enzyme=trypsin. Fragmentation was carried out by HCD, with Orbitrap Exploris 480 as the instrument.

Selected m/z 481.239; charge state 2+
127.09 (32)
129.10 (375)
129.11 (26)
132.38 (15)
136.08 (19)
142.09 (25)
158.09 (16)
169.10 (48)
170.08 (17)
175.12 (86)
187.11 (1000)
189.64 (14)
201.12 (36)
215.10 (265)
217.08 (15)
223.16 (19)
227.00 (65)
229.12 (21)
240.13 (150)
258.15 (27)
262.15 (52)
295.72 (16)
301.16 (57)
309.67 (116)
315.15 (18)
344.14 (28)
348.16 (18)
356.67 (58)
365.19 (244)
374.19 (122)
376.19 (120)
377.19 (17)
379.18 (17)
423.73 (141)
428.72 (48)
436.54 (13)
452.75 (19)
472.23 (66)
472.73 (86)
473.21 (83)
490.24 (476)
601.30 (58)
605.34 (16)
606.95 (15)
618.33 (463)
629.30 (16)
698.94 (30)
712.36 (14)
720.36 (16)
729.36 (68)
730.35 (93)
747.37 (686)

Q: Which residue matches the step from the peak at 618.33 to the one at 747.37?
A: The step is 129.04; glutamate (E) has residue mass 129.04 and matches it.

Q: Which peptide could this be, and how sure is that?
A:
1. DVEKNNSR (prob. 99%)

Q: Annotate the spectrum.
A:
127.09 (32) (unassigned)
129.10 (375) (unassigned)
129.11 (26) (immonium R)
132.38 (15) (unassigned)
136.08 (19) (unassigned)
142.09 (25) (unassigned)
158.09 (16) (y1-NH3)
169.10 (48) (unassigned)
170.08 (17) (unassigned)
175.12 (86) (y1)
187.11 (1000) (a2)
189.64 (14) (unassigned)
201.12 (36) (int VE-CO)
215.10 (265) (b2)
217.08 (15) (unassigned)
223.16 (19) (unassigned)
227.00 (65) (unassigned)
229.12 (21) (int VE)
240.13 (150) (int EK-H2O)
258.15 (27) (int EK)
262.15 (52) (y2)
295.72 (16) (unassigned)
301.16 (57) (y5-NH3 2+)
309.67 (116) (y5 2+)
315.15 (18) (unassigned)
344.14 (28) (b3)
348.16 (18) (unassigned)
356.67 (58) (unassigned)
365.19 (244) (y6-H2O 2+)
374.19 (122) (y6 2+)
376.19 (120) (y3)
377.19 (17) (unassigned)
379.18 (17) (unassigned)
423.73 (141) (y7 2+)
428.72 (48) (unassigned)
436.54 (13) (unassigned)
452.75 (19) (unassigned)
472.23 (66) (unassigned)
472.73 (86) (precursor-NH3 2+)
473.21 (83) (y4-NH3)
490.24 (476) (y4)
601.30 (58) (y5-NH3)
605.34 (16) (unassigned)
606.95 (15) (unassigned)
618.33 (463) (y5)
629.30 (16) (unassigned)
698.94 (30) (unassigned)
712.36 (14) (unassigned)
720.36 (16) (unassigned)
729.36 (68) (y6-H2O)
730.35 (93) (y6-NH3)
747.37 (686) (y6)

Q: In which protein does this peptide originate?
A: Histone H1.4 (H1-4, P10412), residues 72 to 79; it is shared, with other genes numbering 5.

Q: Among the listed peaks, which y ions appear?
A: y1, y2, y3, y4, y5, y6 and y7.

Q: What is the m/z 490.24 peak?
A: Peak at m/z 490.24, assigned y4: the last 4 residues (NNSR), charge 1+.